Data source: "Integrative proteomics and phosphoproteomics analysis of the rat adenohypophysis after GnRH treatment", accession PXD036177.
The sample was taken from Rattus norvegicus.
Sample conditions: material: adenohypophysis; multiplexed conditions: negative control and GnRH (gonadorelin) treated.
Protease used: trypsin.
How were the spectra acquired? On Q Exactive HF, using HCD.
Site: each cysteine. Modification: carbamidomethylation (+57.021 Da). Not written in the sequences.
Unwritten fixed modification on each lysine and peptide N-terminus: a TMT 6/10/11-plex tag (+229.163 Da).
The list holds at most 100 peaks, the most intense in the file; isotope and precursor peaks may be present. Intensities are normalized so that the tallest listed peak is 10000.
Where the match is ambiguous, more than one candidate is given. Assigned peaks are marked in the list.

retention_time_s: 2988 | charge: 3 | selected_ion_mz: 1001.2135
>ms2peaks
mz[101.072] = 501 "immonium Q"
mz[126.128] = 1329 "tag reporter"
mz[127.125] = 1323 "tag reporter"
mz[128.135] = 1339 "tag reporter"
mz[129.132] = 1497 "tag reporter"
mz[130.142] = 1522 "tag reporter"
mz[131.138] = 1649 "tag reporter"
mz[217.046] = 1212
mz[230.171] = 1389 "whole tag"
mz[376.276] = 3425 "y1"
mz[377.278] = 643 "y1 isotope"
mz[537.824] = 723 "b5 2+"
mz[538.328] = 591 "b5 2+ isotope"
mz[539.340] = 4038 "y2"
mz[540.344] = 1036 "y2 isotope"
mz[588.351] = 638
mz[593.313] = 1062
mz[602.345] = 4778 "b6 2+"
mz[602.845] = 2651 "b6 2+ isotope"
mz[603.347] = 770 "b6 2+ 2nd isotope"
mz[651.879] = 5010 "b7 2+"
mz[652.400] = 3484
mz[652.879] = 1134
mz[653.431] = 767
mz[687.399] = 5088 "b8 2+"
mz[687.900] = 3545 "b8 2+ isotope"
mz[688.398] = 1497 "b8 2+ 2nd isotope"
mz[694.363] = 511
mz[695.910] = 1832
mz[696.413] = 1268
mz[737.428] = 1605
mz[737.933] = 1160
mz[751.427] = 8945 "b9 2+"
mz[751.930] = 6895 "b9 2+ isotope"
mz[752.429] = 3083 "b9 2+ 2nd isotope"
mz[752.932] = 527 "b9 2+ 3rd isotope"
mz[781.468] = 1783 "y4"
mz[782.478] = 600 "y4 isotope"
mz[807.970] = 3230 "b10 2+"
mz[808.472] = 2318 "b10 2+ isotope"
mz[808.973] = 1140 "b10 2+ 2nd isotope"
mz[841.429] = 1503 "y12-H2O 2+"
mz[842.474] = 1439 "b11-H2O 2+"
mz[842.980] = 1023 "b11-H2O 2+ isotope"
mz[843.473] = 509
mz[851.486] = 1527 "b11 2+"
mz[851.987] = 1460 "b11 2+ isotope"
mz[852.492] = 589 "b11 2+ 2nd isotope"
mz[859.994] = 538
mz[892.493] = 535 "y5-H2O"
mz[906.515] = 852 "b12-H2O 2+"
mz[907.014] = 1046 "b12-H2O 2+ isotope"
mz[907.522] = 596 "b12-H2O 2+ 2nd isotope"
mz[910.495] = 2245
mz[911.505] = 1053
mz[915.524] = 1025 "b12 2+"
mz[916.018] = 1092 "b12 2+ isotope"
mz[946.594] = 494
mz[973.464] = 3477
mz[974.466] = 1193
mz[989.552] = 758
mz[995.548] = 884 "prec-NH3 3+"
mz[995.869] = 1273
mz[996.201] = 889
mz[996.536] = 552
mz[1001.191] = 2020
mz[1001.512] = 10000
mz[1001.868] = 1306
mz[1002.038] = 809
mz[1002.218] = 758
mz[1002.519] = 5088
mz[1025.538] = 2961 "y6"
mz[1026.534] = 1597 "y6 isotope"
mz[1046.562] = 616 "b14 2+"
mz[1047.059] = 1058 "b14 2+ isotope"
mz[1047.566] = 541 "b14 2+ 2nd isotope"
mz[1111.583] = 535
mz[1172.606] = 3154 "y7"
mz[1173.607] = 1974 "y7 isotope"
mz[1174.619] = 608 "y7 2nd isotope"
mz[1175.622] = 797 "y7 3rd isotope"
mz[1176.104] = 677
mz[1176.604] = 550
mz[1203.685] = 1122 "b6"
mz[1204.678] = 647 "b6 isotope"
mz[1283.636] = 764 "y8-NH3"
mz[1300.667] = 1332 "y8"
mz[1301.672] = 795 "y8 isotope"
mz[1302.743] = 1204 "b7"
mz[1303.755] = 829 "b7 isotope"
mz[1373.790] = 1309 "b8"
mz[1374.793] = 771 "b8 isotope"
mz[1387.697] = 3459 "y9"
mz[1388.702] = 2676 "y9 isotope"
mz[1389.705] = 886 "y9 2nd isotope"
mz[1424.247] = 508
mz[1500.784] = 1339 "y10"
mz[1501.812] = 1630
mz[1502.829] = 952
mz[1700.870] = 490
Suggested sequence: KEVMQEVAQLSQFDEELYK
Reliability: high
Chemical formula: C126[13C]12H220N27[15N]3O41S | Explained intensity: 69% | Protein: Serine--tRNA ligase, cytoplasmic (Sars1, Q6P799) | Residues: 231-249 | Taxon: Rattus norvegicus | Measured neutral mass: 3000.619 Da